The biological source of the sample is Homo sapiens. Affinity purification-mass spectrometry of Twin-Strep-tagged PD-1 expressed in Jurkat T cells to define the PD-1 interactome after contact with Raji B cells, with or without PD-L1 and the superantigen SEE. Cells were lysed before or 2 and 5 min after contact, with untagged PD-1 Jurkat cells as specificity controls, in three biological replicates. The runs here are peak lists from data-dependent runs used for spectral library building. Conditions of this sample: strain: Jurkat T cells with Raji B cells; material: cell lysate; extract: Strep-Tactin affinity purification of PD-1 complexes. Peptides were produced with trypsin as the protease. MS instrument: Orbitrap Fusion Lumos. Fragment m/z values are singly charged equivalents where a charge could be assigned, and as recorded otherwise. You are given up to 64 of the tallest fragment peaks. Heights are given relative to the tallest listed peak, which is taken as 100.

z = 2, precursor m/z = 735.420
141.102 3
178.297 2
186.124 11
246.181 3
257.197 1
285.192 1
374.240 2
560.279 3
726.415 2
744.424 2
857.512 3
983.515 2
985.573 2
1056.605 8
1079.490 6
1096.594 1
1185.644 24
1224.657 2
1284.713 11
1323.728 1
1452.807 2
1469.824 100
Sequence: [+57.0215]-KVEAQLQELQVK 55% or K[+57.0215]VEAQLQELQVK 35%
Too few site-determining ions to place the modification firmly.
From protein: Myosin-9 (MYH9, P35579)
Location: 1249-1260
Protein's organism: Homo sapiens
Explained peaks (top candidate):
1469.824 → p
1185.644 → y10
186.124 → b1
1284.713 → y11
1056.605 → y9
857.512 → y7
246.181 → y2
374.240 → y3
985.573 → y8
726.415 → b6
1224.657 → b10
744.424 → y6
983.515 → b8
1323.728 → b11
257.197 → a2
1096.594 → b9
285.192 → b2